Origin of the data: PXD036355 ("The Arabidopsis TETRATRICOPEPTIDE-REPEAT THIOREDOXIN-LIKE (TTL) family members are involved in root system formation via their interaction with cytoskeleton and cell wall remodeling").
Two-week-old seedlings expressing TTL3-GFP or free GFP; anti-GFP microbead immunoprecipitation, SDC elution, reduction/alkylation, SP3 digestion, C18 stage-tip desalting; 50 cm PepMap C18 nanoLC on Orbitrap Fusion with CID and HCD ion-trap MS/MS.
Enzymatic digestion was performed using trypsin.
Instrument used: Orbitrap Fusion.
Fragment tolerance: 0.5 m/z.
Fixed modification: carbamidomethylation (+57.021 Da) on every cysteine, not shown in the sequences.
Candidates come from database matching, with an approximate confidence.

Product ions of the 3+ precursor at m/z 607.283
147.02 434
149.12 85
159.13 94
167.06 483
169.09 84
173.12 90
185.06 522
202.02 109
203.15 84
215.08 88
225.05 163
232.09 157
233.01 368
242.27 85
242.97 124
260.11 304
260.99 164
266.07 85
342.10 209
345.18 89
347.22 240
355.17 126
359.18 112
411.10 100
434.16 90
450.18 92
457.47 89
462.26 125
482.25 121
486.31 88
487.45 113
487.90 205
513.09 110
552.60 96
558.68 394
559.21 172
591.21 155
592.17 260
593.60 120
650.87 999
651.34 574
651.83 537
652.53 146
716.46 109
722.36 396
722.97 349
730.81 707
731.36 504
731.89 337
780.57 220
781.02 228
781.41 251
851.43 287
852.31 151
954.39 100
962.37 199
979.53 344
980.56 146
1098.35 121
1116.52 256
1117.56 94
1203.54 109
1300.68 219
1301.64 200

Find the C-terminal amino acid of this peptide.
It is lysine (K).

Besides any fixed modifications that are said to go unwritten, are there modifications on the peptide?
The answer is no.

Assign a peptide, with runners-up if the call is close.
1) EMVCPSHQFLEDSIK (confident)

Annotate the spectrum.
147.02 (y1), 233.01 (a2), 260.11 (y2), 342.10 (b3-18), 347.22 (y3), 462.26 (y4), 487.90 (y12^3), 558.68 (b9^2 or y9^2), 591.21 (y5), 650.87 (y11^2), 730.81 (y12^2), 780.57 (y13^2), 781.02 (b13^2), 851.43 (y7), 852.31 (y7 iso1), 979.53 (y8), 980.56 (y8 iso1), 1116.52 (y9 or b9), 1203.54 (y10), 1300.68 (y11), 1301.64 (y11 iso1)